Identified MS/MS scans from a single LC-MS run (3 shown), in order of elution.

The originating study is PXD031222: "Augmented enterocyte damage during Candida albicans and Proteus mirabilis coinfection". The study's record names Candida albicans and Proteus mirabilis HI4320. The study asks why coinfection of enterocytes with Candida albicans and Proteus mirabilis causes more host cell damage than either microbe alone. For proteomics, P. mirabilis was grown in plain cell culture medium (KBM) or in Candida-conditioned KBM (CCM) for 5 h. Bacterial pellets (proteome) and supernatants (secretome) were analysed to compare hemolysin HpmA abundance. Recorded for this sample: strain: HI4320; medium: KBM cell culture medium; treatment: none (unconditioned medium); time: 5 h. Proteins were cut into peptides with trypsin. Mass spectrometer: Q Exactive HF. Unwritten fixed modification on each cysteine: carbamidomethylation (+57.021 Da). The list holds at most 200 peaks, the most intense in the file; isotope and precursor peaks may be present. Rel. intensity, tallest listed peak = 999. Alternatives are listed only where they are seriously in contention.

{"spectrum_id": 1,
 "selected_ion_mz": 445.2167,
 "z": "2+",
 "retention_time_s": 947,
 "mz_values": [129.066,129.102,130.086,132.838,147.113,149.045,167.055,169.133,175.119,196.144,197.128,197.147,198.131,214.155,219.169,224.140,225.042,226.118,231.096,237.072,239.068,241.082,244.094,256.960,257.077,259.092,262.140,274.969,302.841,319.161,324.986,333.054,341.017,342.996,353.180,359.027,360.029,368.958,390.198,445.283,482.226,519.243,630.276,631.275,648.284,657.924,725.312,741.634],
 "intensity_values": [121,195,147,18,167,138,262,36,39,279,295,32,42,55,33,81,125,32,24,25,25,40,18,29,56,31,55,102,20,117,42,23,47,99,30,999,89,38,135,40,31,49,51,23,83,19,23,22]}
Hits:
- QIEEAGDK [0.99]
Assignments:
- y1-18, 129.102
- y1, 147.113
- y1-17, 130.086
- y4, 390.198
- y3, 319.161
- y6, 648.284
- b2-18, 224.140
- y2, 262.140
- a2, 214.155
- y6-18, 630.276
- y5, 519.243
- b4-18, 482.226
- b3-18, 353.180
- b7-18, 725.312
- y6-18+i, 631.275
- AGD internal, 244.094

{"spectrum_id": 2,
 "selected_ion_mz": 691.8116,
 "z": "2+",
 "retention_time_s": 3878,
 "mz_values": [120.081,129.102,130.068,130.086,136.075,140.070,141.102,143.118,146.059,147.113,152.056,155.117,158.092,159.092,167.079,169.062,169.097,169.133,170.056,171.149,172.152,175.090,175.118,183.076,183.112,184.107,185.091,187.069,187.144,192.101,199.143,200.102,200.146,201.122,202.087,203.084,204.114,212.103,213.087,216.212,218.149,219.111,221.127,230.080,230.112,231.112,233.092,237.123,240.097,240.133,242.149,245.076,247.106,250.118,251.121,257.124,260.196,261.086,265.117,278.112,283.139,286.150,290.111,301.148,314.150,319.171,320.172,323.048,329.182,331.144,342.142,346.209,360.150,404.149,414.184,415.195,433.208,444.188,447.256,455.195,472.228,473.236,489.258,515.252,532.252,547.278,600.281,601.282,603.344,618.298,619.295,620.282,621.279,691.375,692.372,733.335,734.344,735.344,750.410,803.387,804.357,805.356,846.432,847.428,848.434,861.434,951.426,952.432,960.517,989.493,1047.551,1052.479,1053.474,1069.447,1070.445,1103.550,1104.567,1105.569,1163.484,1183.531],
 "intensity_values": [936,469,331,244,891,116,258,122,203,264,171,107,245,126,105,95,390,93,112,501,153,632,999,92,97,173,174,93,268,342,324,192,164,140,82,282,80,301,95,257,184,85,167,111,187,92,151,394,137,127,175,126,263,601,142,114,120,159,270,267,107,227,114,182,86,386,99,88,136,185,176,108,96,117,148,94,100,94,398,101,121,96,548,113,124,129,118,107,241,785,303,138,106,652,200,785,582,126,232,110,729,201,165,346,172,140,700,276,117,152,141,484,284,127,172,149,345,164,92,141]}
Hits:
- MAQTFADEWQR [0.99]
Assignments:
- y1, 175.118
- immonium F, 120.081
- y4, 618.298
- y5, 733.335
- y6, 804.357
- y7, 951.426
- a2, 175.090
- y5+i, 734.344
- y3, 489.258
- y8, 1052.479
- y8+i, 1053.474
- b2, 203.084
- y7+i, 952.432
- y1-17, 158.092
- y2-17, 286.150
- y6+i, 805.356
- b3, 331.144
- AQT internal, 301.148
- b4-18, 414.184
- y5+2i, 735.344
- immonium W, 159.092
- y3-17, 472.228
- y4-18, 600.281
- AQT-18 internal, 283.139
- EWQ internal, 444.188
Another precursor seems to contribute: YTIQQFGVTQAK/2 at m/z 692.37, with y1 147.113, y2 218.149, b2 265.117, y3 346.209, y4 447.256, y6 603.344, y7 750.410

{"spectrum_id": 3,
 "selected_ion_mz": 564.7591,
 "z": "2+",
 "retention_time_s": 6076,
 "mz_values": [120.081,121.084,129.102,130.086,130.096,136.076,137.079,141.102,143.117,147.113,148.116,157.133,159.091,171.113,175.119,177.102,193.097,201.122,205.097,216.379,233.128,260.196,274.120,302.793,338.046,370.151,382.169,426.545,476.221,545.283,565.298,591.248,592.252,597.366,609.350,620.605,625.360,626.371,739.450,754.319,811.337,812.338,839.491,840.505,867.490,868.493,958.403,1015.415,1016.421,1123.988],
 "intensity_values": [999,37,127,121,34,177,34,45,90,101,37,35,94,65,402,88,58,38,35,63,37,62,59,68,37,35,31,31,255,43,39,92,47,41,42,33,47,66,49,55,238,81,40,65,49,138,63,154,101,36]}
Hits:
- LGFGYDWDR [0.99]
Assignments:
- immonium F, 120.081
- y1, 175.119
- y3, 476.221
- y6, 811.337
- immonium Y, 136.076
- y8, 1015.415
- y8+i, 1016.421
- immonium W, 159.091
- y4, 591.248
- a2, 143.117
- GF-28 internal, 177.102
- y6+i, 812.338
- b2, 171.113
- y7, 958.403
- y5, 754.319
- y4+i, 592.252
- immonium F+i, 121.084
- GF internal, 205.097
- immonium Y+i, 137.079